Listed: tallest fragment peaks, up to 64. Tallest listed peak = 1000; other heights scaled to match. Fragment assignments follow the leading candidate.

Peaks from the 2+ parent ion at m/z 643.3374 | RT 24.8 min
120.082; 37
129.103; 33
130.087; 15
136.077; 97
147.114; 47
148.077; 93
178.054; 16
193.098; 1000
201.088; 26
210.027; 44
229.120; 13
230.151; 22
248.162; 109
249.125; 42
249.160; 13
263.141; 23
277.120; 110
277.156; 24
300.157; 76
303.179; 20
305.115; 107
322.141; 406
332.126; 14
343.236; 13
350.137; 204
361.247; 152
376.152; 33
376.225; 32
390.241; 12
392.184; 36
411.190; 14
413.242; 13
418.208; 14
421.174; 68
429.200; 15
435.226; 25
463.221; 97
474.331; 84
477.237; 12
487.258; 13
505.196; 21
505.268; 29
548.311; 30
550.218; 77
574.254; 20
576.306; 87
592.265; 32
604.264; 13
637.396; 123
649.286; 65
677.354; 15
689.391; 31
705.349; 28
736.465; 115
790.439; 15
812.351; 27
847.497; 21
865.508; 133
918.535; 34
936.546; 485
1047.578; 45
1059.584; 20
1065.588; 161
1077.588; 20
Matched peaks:
* 147.114 = y1
* 248.162 = y2
* 361.247 = y3
* 474.331 = y4
* 637.396 = y5
* 736.465 = y6
* 865.508 = y7
* 936.546 = y8
* 1065.588 = y9
* 350.137 = b2
* 421.174 = b3
* 550.218 = b4
* 649.286 = b5
* 812.351 = b6
* 129.103 = y1-H2O
* 130.087 = y1-NH3
* 230.151 = y2-H2O
* 343.236 = y3-H2O
* 847.497 = y7-H2O
* 918.535 = y8-H2O
* 1047.578 = y9-H2O
* 332.126 = b2-H2O
* 193.098 = a1
* 322.141 = a2
* 201.088 = EA internal
* 229.120 = EV internal
* 249.160 = YI-CO internal
* 263.141 = VY internal
* 277.156 = YI internal
* 300.157 = AEV internal
* 376.225 = VYI internal
* 390.241 = YIL internal
* 392.184 = EVY internal
* 429.200 = EAEV internal
* 463.221 = AEVY internal
* 505.268 = EVYI internal
* 136.077 = imm Y
Sequence: [Carbamidomethyl]-YEAEVYILTK
Estimated confidence: 0.75
Observed mass: 1284.660 Da

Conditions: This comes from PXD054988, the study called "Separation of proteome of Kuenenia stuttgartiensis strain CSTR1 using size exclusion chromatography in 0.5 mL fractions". Biological source: Candidatus Kuenenia stuttgartensis. Sample details: run type: fraction series; strain: CSTR1; material: cell extract; extract: size exclusion fraction F18 (0.5 mL); fraction: F18. The proteins had been digested by trypsin. Precursors were fragmented using HCD; instrument: Orbitrap Fusion.